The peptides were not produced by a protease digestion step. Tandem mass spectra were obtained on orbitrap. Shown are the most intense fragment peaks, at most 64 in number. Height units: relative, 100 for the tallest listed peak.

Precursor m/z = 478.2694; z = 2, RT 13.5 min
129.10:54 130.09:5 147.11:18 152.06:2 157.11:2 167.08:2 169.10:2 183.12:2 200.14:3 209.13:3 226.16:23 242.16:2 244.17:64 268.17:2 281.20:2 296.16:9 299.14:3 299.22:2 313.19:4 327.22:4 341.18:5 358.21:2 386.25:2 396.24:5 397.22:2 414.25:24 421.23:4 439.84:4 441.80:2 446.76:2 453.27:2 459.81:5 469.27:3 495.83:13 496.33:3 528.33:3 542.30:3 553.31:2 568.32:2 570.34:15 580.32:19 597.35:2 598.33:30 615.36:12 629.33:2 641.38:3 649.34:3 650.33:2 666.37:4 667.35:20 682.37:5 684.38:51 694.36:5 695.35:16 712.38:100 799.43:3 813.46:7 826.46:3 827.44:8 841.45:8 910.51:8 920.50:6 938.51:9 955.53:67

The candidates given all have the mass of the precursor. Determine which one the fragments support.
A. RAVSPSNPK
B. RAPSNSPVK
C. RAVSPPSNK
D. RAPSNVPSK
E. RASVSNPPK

A

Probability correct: 99%
Peak annotations: y1-H2O (129.10); y1-NH3 (130.09); y1 (147.11); y2-H2O (226.16); y2 (244.17); int PSN (299.14); a3 (299.22); b3 (327.22); y3-NH3 (341.18); y3 (358.21); a4 (386.25); b4-H2O (396.24); b4-NH3 (397.22); b4 (414.25); p-H2O++ (469.27); y5 (542.30); a6 (570.34); b6-H2O (580.32); b6 (598.33); y6 (629.33); a7 (684.38); b7-H2O (694.36); b7-NH3 (695.35); b7 (712.38); y8 (799.43); p (955.53)